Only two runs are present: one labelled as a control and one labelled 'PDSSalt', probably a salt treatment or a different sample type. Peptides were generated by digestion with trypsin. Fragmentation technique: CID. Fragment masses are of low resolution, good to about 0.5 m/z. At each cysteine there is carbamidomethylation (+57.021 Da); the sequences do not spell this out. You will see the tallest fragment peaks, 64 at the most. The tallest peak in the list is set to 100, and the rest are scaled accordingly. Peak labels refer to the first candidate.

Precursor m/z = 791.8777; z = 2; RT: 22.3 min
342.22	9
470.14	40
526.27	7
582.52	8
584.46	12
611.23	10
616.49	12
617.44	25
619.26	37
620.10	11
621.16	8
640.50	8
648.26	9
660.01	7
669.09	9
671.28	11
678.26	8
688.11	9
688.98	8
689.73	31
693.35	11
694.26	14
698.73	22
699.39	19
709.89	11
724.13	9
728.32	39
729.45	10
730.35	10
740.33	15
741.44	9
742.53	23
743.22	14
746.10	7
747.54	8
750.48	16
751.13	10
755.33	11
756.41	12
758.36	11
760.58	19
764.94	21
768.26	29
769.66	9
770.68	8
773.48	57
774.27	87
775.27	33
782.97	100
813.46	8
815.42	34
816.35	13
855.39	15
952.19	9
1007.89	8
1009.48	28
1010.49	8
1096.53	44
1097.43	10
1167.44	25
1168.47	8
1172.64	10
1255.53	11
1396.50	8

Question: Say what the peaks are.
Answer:
- 470.14: b_5-NH3+
- 584.46: y_11++
- 648.26: y_12++
- 671.28: y_5+
- 728.32: y_6+
- 729.45: y_6+ iso1
- 740.33: a_8+
- 742.53: y_14++
- 768.26: b_8+
- 782.97: prec-H2O++
- 815.42: y_7+
- 816.35: y_7+ iso1
- 855.39: b_9+
- 1009.48: y_9+ or b_11+
- 1096.53: y_10+
- 1097.43: y_10+ iso1
- 1167.44: y_11+
- 1168.47: y_11+ iso1
- 1172.64: b_12+
- 1255.53: b_13-H2O+
- 1396.50: y_13+

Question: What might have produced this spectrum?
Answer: VSTQASGHSGPYTYK (0.99)

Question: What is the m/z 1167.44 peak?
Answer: The annotation at m/z 1167.44 is y_11+, which stands for the last 11 residues (ASGHSGPYTYK), charge 1+.